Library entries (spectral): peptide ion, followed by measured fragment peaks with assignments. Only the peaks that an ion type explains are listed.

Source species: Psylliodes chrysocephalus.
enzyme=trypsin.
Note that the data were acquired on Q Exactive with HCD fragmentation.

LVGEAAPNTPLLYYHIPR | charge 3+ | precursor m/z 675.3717
159.076 6 int GE-28
175.119 9 y1
185.165 100 a2
187.071 18 int GE
212.103 22 int PN
213.160 34 b2
258.109 49 int GEA
270.180 10 b3
272.172 33 y2
286.138 6 int VGE
313.151 33 int PNT
329.144 13 int GEAA
385.259 9 y3
522.321 12 y4
627.855 11 y10-18^2
636.857 11 y10^2
685.377 20 y5
733.403 12 y12-18^2
733.899 18 y12-17^2
742.407 65 y12^2
777.926 10 y13^2
778.428 13 y13^2 M+1
848.442 25 y6
906.481 10 y16^2
961.528 13 y7
1074.617 6 y8
1171.662 62 y9
1272.713 9 y10
1483.806 25 y12
P(correct): 99%

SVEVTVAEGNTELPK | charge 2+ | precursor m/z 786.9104
129.102 16 y1-18
147.113 15 y1
159.113 65 a2
173.128 11 int VT-28
183.113 10 int VT-18
187.108 70 b2
201.123 25 int VT
226.154 4 y2-18
229.119 13 int VE
244.165 61 y2
312.155 17 int EVT-18
316.150 95 b3
330.166 7 int EVT
357.251 15 y3
387.224 9 a4
397.206 4 b4-18
402.161 4 int EGNT
415.219 22 b4
486.289 3 y4
498.258 29 b5-18
516.267 18 b5
597.323 15 b6-18
701.377 4 y6
758.407 32 y7
887.448 38 y8
958.484 100 y9
1057.548 36 y10
1158.603 62 y11
1386.710 10 y13
P(correct): 99%